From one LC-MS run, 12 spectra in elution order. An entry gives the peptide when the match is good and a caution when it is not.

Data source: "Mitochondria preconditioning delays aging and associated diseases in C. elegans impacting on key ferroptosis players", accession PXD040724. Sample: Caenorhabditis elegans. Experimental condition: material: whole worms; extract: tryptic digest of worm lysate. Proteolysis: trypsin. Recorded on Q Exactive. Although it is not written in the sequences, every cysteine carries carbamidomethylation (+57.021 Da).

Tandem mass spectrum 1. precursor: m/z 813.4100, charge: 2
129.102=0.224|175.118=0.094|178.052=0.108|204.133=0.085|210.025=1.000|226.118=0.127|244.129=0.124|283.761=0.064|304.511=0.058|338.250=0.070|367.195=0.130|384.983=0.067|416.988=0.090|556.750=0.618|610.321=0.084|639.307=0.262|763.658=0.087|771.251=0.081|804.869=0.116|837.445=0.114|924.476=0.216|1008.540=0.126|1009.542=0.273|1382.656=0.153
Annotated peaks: {"y2 +GK": 204.133, "y3 +Y": 367.195, "y6 +ATA": 610.321, "y9 +GAV": 837.445, "y10 +S": 924.476, "y14": 1382.656, "b2 +DK": 244.129, "y1-H2O": 129.102, "b2-H2O": 226.118}
ID: DKTEDLSGAVATAYGK - fairly confident
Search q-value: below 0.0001

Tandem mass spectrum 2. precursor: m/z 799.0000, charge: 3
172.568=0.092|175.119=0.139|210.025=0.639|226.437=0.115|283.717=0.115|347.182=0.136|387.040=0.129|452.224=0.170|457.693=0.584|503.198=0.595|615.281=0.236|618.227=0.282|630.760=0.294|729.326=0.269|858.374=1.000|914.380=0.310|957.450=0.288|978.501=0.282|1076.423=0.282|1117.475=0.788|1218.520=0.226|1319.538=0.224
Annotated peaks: {"y1 +R": 175.119, "y3 +YN": 452.224, "y4 +Y": 615.281, "y5 +N": 729.326, "y6 +E": 858.374, "y7 +V": 957.450, "y8 +C": 1117.475, "y9 +T": 1218.520, "b4": 503.198, "b5 +D": 618.227, "b9": 1076.423, "b11-H2O²⁺": 630.760}
ID: RCADDLNCATTCVENYYNR - confident
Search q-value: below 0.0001

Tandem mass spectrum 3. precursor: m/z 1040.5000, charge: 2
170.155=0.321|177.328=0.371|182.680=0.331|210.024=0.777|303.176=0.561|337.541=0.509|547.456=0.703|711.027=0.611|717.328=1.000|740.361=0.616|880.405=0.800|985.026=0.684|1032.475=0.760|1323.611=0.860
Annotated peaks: {"y2 +QR": 303.176, "y6": 880.405, "y10": 1323.611, "b7-NH3": 740.361}
ID: GPFELNVENTVYHNYQR - tentative

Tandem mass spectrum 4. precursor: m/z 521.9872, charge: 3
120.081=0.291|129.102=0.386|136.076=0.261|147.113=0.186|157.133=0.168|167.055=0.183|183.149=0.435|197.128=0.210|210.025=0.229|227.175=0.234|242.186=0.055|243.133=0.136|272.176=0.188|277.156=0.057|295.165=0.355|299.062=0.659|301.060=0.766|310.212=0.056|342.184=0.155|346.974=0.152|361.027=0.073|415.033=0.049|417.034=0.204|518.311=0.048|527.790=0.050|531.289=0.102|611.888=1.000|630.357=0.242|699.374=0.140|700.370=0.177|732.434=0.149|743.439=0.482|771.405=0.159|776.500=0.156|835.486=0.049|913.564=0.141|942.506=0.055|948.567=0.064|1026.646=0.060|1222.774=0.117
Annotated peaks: {"y1 +K": 147.113, "y7": 776.500, "y8 +H": 913.564, "y9 +I": 1026.646, "y11 +PV": 1222.774, "y11²⁺": 611.888, "b3 +MPI": 342.184, "y1-H2O": 129.102, "int IPV": 310.212, "int PVIHA": 518.311, "imm F": 120.081}
ID: MPIPVIHAFGILKK - fairly confident
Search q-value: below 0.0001

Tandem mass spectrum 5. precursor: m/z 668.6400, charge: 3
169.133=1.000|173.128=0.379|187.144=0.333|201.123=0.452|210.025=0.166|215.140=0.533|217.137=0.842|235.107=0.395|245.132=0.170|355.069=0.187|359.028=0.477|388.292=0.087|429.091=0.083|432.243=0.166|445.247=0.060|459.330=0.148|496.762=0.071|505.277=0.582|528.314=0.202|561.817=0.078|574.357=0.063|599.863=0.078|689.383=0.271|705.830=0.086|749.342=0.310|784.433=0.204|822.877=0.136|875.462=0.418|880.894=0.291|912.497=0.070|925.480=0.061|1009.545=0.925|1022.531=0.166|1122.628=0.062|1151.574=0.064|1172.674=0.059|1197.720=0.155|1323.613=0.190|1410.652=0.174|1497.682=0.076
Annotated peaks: {"y3 +KLK": 388.292, "y4 +A": 459.330, "y5 +D": 574.357, "y6 +D": 689.383, "y7 +W": 875.462, "y8 +F": 1022.531, "y9 +E": 1151.574, "y11 +GD": 1323.613, "y12 +S": 1410.652, "y12²⁺": 705.830, "y13 +S": 1497.682, "y13²⁺": 749.342, "y14²⁺ +F": 822.877, "b2 +LM": 245.132, "a2": 217.137}
ID: LMDFSSGDEFWDDAKLK - confident
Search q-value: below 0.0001
Another precursor seems to contribute: TLLPQYLGLYR (2+, m/z 668.89): b2 215.140, y6 784.433, y7 912.497, y8 1009.545, y9 1122.628

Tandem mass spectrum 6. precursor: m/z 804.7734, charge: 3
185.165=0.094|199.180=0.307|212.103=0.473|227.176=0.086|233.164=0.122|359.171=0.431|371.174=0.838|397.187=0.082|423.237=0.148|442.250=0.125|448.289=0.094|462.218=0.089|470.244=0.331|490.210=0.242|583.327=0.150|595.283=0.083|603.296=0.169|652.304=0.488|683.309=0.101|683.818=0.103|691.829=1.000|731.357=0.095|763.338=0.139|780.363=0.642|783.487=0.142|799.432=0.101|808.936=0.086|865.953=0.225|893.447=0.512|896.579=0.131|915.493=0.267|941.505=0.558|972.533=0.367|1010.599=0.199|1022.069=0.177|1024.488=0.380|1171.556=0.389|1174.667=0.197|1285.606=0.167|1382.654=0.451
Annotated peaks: {"y8²⁺": 448.289, "y9 +D": 1010.599, "y14²⁺": 808.936, "y15²⁺ +N": 865.953, "y16²⁺ +V": 915.493, "b3 +CPL": 371.174, "b4 +V": 470.244, "b5 +I": 583.327, "a4": 442.250}
ID: CPLVIVNSNELYDLPRPTLAK - fairly confident
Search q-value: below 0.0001

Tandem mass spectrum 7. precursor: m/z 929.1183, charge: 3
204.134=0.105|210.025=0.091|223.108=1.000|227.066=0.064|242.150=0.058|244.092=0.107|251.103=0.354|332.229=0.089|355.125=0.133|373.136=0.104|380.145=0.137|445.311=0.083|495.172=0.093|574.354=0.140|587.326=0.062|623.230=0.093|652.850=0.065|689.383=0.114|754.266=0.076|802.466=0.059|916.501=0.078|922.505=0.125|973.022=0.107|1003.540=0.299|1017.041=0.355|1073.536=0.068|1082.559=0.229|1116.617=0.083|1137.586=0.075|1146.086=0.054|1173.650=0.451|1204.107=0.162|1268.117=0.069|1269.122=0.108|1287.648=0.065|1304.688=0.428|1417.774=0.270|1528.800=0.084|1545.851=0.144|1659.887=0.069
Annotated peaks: {"y2 +GK": 204.134, "y3 +K": 332.229, "y4 +L": 445.311, "y5 +E": 574.354, "y6 +D": 689.383, "y7 +L": 802.466, "y8 +N": 916.501, "y9 +S": 1003.540, "y10 +L": 1116.617, "y11 +G": 1173.650, "y11²⁺": 587.326, "y12 +M": 1304.688, "y12²⁺": 652.850, "y13 +I": 1417.774, "y17²⁺": 922.505, "y18²⁺ +T": 973.022, "y21²⁺ +QMS": 1146.086, "y23²⁺ +ED": 1268.117, "b2 +SY": 251.103, "b3 +E": 380.145, "b4 +D": 495.172, "b5 +Q": 623.230, "b6 +M": 754.266, "y12-NH3": 1287.648, "y14-NH3": 1528.800, "y20-NH3²⁺": 1073.536, "y21-NH3²⁺": 1137.586, "a2": 223.108, "int QI": 242.150, "int DQ": 244.092, "int EDQ-H2O": 355.125, "int EDQ": 373.136}
ID: SYEDQMSTGQIQIMGLSNLDELKGK - confident
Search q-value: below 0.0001

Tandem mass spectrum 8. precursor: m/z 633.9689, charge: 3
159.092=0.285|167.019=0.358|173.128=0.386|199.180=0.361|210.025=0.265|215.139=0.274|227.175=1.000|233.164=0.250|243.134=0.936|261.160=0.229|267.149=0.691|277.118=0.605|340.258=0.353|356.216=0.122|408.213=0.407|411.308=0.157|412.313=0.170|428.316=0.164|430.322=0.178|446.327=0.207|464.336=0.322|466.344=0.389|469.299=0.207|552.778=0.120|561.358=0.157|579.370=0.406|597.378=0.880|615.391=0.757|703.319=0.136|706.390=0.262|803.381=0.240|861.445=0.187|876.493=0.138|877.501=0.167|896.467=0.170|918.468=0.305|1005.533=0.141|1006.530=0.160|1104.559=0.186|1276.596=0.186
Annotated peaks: {"y7": 861.445, "y8 +G": 918.468, "y9²⁺ +W": 552.778, "y11 +GD": 1276.596, "y12²⁺ +E": 703.319, "y14²⁺ +SL": 803.381, "a2": 267.149, "imm W": 159.092}
ID: FFSLEGDWGGWDDLKK - fairly confident
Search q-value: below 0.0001

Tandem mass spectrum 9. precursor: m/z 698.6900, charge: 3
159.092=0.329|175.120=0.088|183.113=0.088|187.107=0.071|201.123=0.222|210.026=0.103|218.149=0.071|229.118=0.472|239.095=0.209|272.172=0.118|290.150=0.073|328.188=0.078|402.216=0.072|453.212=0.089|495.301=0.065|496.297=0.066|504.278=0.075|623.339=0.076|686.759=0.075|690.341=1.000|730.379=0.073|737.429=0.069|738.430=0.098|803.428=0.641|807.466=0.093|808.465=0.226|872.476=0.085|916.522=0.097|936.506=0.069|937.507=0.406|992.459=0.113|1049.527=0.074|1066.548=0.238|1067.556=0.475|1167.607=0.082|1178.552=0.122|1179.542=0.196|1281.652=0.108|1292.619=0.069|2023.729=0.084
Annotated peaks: {"y1 +R": 175.120, "y4 +IES": 504.278, "y6 +GE": 690.341, "y7 +L": 803.428, "y7²⁺": 402.216, "y8 +L": 916.522, "b7": 730.379, "b9 +FD": 992.459, "b10 +W": 1178.552, "imm W": 159.092}
ID: SKLNSEAFDWLLGEIESR - fairly confident
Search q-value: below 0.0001

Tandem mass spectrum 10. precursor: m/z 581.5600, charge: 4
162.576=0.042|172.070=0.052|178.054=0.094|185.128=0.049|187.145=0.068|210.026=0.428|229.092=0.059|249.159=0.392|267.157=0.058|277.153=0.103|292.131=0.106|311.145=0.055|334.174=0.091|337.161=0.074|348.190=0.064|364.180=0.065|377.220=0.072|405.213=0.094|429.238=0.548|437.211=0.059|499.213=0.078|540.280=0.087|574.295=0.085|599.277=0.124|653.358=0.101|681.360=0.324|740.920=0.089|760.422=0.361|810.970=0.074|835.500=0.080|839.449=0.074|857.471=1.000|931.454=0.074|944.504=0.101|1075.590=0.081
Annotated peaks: {"y7": 760.422, "y8 +P": 857.471, "y8²⁺": 429.238, "y9 +S": 944.504, "b2 +YL": 277.153, "b3 +G": 334.174, "b4 +A": 405.213, "b6 +YL": 681.360, "y8-H2O": 839.449, "a2": 249.159, "a4": 377.220, "int GN": 172.070, "int LA": 185.128, "int GGN": 229.092, "int GAY": 292.131, "int AYL": 348.190, "int PSAQD": 499.213}
ID: YLGAYLLATLGGNASPSAQDVLK at M+1 - fairly confident

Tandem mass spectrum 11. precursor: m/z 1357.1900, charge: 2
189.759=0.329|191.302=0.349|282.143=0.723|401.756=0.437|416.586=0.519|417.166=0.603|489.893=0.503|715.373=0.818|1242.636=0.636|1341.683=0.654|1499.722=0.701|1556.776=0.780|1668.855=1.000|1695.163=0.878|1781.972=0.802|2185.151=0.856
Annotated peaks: {"y5": 715.373, "y11": 1341.683, "y14 +LDV": 1668.855, "y15 +L": 1781.972}
ID: TEPTTPSFALLDVQADNVVTYLYR - tentative

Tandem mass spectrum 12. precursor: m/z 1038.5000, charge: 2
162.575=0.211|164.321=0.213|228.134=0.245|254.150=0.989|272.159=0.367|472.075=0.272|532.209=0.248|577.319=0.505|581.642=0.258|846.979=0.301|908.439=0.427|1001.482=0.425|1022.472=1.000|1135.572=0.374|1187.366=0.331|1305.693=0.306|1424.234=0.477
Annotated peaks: {"y5": 577.319, "y9": 1022.472, "y10 +I": 1135.572, "b3 +ASL": 272.159, "b3-H2O": 254.150}
ID: ASLLFDYMIDCVATIDTK - tentative